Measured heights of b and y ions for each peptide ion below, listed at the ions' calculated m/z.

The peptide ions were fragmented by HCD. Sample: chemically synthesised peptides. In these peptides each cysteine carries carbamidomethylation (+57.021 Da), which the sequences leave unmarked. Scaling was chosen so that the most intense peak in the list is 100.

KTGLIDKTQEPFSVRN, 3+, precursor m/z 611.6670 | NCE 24
133.061,"2" = y1+
230.150,"7" = b2+
287.171,"1" = b3+
289.162,"2" = y2+
360.195,"21" = y6++
388.230,"2" = y3+
400.255,"4" = b4+
424.717,"1" = y7++
429.258,"1" = b8++
475.262,"6" = y4+
493.287,"4" = b9++
513.340,"6" = b5+
539.270,"3" = y9++
557.809,"28" = b10++
603.317,"8" = y10++
606.335,"100" = b11++
622.331,"5" = y5+
628.366,"6" = b6+
660.831,"6" = y11++
679.869,"2" = b12++
717.373,"11" = y12++
719.383,"42" = y6+
723.385,"1" = b13++
756.461,"4" = b7+
773.915,"2" = y13++
802.426,"29" = y14++
848.426,"7" = y7+
852.949,"52" = y15++
857.509,"2" = b8+
976.485,"3" = y8+
985.568,"1" = b9+
1077.532,"2" = y9+
1114.610,"4" = b10+
1205.627,"1" = y10+

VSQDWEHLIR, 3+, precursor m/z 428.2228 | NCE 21
175.119,"3" = y1+
187.108,"10" = b2+
269.677,"1" = y4++
288.203,"2" = y2+
334.198,"1" = y5++
401.287,"3" = y3+
427.238,"4" = y6++
430.193,"1" = b4+
484.751,"12" = y7++
538.346,"4" = y4+
548.780,"21" = y8++
554.775,"1" = b9++
592.296,"100" = y9++
667.389,"4" = y5+
853.468,"3" = y6+
968.495,"4" = y7+

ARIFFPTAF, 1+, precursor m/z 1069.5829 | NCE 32
166.086,"8" = y1+
228.146,"32" = b2+
435.224,"100" = y4+
488.298,"21" = b4+
582.292,"31" = y5+
635.366,"45" = b5+
833.467,"12" = b7+
904.504,"26" = b8+

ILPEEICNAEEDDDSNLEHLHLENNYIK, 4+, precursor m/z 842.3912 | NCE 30
147.113,"27" = y1+
227.175,"100" = b2+
260.197,"23" = y2+
324.228,"3" = b3+
423.260,"12" = y3+
453.271,"25" = b4+
515.769,"8" = y8++
537.303,"11" = y4+
546.286,"5" = y13+++
572.311,"6" = y9++
575.297,"9" = y14+++
582.313,"25" = b5+
613.639,"7" = y15+++
640.841,"28" = y10++
651.346,"20" = y5+
651.982,"9" = y16+++
690.324,"11" = y17+++
695.397,"15" = b6+
705.362,"26" = y11++
733.338,"10" = y18+++
761.904,"21" = y12++
776.352,"9" = y19+++
780.389,"27" = y6+
818.926,"26" = y13++
855.428,"6" = b7+
862.442,"65" = y14++
891.389,"11" = y22+++
893.473,"26" = y7+
919.955,"48" = y15++
969.471,"12" = b8+
977.469,"57" = y16++
1030.532,"40" = y8+
1034.982,"97" = y17++
1036.456,"13" = b26+++
1040.508,"10" = b9+
1047.463,"57" = y26+++
1099.503,"90" = y18++
1143.616,"13" = y9+
1164.025,"54" = y19++
1169.551,"6" = b10+
1199.543,"21" = y20++
1256.565,"18" = y21++
1280.675,"15" = y10+
1336.580,"19" = y22++
1393.122,"5" = y23++
1409.717,"8" = y11+

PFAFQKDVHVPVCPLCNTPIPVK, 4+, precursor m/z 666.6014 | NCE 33
147.113,"21" = y1+
245.128,"18" = b2+
246.181,"6" = y2+
277.189,"4" = y5++
316.166,"16" = b3+
327.713,"2" = y6++
343.234,"100" = y3+
390.542,"2" = b10+++
422.893,"3" = b11+++
455.915,"9" = b12+++
456.318,"5" = y4+
463.234,"5" = b4+
464.750,"5" = y8++
509.259,"15" = b13+++
535.775,"16" = b9++
553.371,"43" = y5+
569.818,"9" = y10++
585.309,"55" = b10++
591.293,"4" = b5+
633.835,"13" = b11++
649.833,"3" = y11++
654.419,"10" = y6+
683.369,"47" = b12++
704.345,"2" = b18+++
719.388,"5" = b6+
763.385,"64" = b13++
768.461,"27" = y7+
811.911,"3" = b14++
834.414,"8" = b7+
868.453,"14" = b15++
928.492,"48" = y8+
933.483,"3" = b8+
948.468,"3" = b16++
1005.490,"4" = b17++
1041.576,"5" = y9+
1070.542,"7" = b9+
1138.629,"8" = y10+
1169.610,"29" = b10+
1365.731,"2" = b12+

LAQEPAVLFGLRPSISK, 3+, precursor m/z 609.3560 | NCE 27
147.113,"1" = y1+
185.128,"13" = b2+
234.145,"3" = y2+
313.187,"10" = b3+
347.229,"1" = y3+
429.264,"1" = y8++
442.230,"7" = b4+
502.798,"2" = y9++
531.314,"4" = y5+
559.340,"8" = y10++
608.874,"5" = y11++
644.393,"4" = y12++
687.415,"1" = y6+
692.919,"100" = y13++
709.388,"1" = b7+
740.420,"1" = b14++
757.440,"25" = y14++
800.499,"1" = y7+
821.470,"18" = y15++
822.472,"10" = b8+
840.478,"1" = b16++
856.988,"12" = y16++
1004.589,"7" = y9+
1117.673,"6" = y10+
1216.741,"1" = y11+
1287.778,"1" = y12+
1384.831,"2" = y13+

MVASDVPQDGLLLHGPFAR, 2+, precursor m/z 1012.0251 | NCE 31
175.119,"8" = y1+
231.116,"25" = b2+
302.153,"7" = b3+
490.277,"9" = y4+
504.212,"33" = b5+
540.819,"2" = y10++
547.299,"26" = y5+
603.281,"8" = b6+
684.358,"27" = y6+
710.888,"51" = y13++
760.423,"11" = y14++
797.442,"17" = y7+
817.936,"2" = y15++
861.452,"3" = y16++
896.971,"8" = y17++
910.526,"10" = y8+
1080.631,"35" = y10+
1195.658,"10" = y11+
1323.717,"7" = y12+
1420.770,"100" = y13+
1519.838,"3" = y14+

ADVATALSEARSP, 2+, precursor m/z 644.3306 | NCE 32
116.071,"12" = y1+
187.071,"17" = b2+
203.103,"13" = y2+
286.140,"63" = b3+
323.661,"1" = y6++
357.177,"19" = b4+
359.204,"11" = y3+
380.203,"1" = y7++
430.241,"35" = y4+
458.225,"12" = b5+
529.262,"11" = b6+
543.283,"2" = b11++
559.283,"25" = y5+
642.346,"4" = b7+
646.315,"100" = y6+
729.378,"5" = b8+
759.400,"78" = y7+
830.437,"63" = y8+
931.484,"73" = y9+
1002.521,"37" = y10+
1085.559,"8" = b11+
1101.590,"3" = y11+
1172.591,"3" = b12+

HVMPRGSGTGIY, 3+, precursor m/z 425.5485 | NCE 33
182.081,"100" = y1+
237.135,"35" = b2+
295.165,"2" = y2+
311.168,"1" = b5++
368.175,"3" = b3+
383.195,"1" = b7++
411.706,"2" = b8++
462.229,"9" = b9++
490.740,"47" = b10++
547.282,"3" = b11++
569.290,"1" = y11++
822.404,"2" = b8+
923.452,"1" = b9+
980.473,"52" = b10+